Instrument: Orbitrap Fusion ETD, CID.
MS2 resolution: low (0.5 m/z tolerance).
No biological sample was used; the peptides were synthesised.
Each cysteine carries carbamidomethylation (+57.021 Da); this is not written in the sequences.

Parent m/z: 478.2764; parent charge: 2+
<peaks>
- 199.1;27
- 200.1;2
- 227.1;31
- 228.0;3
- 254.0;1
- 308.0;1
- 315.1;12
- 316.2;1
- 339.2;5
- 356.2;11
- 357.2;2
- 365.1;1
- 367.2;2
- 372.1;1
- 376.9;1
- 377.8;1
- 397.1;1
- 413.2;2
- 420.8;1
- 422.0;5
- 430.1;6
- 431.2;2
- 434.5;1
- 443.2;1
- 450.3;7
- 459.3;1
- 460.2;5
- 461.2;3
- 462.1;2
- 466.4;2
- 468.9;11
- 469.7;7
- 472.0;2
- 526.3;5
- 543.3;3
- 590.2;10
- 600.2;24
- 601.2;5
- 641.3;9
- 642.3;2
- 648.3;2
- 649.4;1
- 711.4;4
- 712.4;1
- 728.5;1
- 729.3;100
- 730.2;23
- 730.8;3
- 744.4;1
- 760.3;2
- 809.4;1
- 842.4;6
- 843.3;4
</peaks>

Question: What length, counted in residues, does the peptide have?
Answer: The peptide has 9 residues.

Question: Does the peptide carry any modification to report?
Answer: None.

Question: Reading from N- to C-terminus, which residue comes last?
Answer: Lysine, i.e. K.

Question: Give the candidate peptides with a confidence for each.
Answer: ILEGIDPAK, 99%

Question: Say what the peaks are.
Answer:
mz,ion
199.1,a2
227.1,b2
315.1,y3
356.2,b3
357.2,b3 isotope
430.1,y4
431.2,y4 isotope
468.9,prec-H2O++
543.3,y5
600.2,y6
601.2,y6 isotope
641.3,b6
642.3,b6 isotope
711.4,y7-H2O
729.3,y7
730.2,y7 isotope
809.4,b8
842.4,y8
843.3,y8 isotope

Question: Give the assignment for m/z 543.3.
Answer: You are looking at y5 at m/z 543.3, which corresponds to the last 5 residues (IDPAK), charge 1+.

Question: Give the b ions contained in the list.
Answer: b2, b3, b6 and b8.

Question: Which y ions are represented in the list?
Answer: y3, y4, y5, y6, y7 and y8.

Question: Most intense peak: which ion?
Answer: m/z 729.3 is identified as y7, representing the last 7 residues (EGIDPAK), charge 1+.